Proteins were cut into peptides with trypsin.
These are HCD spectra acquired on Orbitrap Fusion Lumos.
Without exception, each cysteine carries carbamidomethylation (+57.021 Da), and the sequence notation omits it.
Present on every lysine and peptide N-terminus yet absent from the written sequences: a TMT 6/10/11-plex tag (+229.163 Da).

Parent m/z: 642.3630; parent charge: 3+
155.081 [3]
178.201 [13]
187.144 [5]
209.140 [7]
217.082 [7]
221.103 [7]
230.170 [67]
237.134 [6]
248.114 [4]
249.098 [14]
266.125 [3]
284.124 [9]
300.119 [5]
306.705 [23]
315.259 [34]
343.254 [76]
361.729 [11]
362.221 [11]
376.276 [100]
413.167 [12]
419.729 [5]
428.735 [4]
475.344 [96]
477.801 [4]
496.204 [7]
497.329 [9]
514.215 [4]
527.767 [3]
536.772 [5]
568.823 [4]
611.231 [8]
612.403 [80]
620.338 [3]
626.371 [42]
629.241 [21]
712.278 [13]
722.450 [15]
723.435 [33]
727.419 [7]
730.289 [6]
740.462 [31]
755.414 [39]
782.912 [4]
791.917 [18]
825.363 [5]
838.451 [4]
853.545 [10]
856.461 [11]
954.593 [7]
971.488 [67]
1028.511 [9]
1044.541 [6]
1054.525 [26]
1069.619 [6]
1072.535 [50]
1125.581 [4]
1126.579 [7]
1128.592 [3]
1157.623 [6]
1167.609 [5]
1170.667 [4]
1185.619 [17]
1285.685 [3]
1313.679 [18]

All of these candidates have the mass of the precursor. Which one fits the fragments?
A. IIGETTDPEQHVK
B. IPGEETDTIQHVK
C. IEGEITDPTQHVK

Answer: B (IPGEETDTIQHVK).

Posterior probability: 99%
Peak labels:
155.08 PG internal
209.14 HV-CO internal
217.08 TD internal
230.17 tag ion
237.13 HV internal
266.13 QH internal
284.12 PGE internal
306.71 y3++
315.26 a1
343.25 b1
362.22 y4-NH3++
376.28 y1
413.17 PGEE internal
475.34 y2
477.80 y6++
497.33 b3
514.22 PGEET internal
612.40 y3
626.37 b4
629.24 PGEETD internal
722.45 y4-H2O
723.44 y4-NH3
727.42 a5
740.46 y4
755.41 b5
782.91 y12-H2O++
791.92 y12++
838.45 b6-H2O
853.55 y5
856.46 b6
954.59 y6
971.49 b7
1044.54 a8
1054.53 b8-H2O
1069.62 y7
1072.54 b8
1157.62 a9
1167.61 b9-H2O
1170.67 y8
1185.62 b9
1285.69 a10
1313.68 b10